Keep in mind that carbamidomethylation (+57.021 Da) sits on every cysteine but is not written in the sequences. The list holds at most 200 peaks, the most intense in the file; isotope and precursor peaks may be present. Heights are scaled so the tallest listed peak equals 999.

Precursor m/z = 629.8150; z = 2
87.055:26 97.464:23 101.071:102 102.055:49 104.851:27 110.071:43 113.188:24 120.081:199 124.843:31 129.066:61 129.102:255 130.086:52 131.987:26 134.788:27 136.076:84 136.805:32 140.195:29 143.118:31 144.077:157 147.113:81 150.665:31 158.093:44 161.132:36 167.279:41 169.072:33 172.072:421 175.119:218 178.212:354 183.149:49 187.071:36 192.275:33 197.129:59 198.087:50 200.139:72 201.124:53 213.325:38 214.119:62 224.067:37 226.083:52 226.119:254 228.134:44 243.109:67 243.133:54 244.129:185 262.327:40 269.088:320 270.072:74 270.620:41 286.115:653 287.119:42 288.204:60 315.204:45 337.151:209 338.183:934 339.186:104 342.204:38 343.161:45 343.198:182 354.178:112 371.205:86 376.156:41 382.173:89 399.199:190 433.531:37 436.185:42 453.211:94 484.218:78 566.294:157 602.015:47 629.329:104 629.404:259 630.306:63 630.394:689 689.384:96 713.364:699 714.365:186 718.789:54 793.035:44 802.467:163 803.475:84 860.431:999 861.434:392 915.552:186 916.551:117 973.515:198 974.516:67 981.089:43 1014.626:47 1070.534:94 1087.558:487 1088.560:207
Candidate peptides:
- [+42.0106]-QN[+0.9840]LFFLDYR [weak]
- [+42.0106]-Q[+0.9840]NLFFLDYR [very weak]
Precursor neutral mass: 1257.615 Da
Peak annotations, taking the likeliest candidate: 860.431 y(6); 338.183 y(2); 713.364 y(5); 861.434 y(6) 13C; 175.119 y(1); 120.081 immonium F; 973.515 y(7); 714.365 y(5) 13C; 566.294 y(4); 339.186 y(2) 13C; 101.071 immonium Q; 1070.534 y(8)-H2O; 453.211 y(3); 136.076 immonium Y; 974.516 y(7) 13C; 158.093 y(1)-NH3; 436.185 y(3)-NH3

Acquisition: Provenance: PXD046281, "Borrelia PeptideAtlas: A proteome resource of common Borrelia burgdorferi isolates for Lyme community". Organism(s): Borreliella burgdorferi. Experimental condition: run type: fraction series; strain: B31-5A4; extract: total proteome, high pH reversed-phase fractionation; fraction: fraction 6.